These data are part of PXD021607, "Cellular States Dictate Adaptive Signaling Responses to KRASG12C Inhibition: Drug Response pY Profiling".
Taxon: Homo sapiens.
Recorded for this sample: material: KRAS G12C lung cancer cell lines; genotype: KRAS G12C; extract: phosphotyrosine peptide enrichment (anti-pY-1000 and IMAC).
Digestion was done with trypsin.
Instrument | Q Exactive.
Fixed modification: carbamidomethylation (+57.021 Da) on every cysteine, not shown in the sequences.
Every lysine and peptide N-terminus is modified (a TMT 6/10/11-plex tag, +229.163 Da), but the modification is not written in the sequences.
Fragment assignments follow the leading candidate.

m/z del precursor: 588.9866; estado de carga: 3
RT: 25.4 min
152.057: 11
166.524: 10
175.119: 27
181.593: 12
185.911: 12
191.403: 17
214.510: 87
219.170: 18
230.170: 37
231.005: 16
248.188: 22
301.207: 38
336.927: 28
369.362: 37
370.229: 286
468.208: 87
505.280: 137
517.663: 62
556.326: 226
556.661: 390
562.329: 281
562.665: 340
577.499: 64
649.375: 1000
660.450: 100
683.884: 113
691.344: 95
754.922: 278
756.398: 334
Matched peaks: y1 (175.119) | y8 (756.398) | y11(2+) (649.375) | b1 (301.207) | b2 (468.208) | b5(2+) (505.280) | y12-H3PO4(2+) (683.884) | b2-H3PO4 (370.229) | precursor-H3PO4(3+) (556.326) | tag ion (230.170) | precursor-H3PO4(3+)+i (556.661)
Possible identities:
#1 AS[Phospho]PSKPASAPASR | 90%
Elemental formula: C67[13C]8H128N19[15N]2O25P; Monoisotopic mass: 1763.9337 Da; Error: +2.4 ppm; Intensity explained: 64%; Bond coverage: 4 of 12; Protein: Microtubule-associated protein 4 (MAP4, P27816); Species: Homo sapiens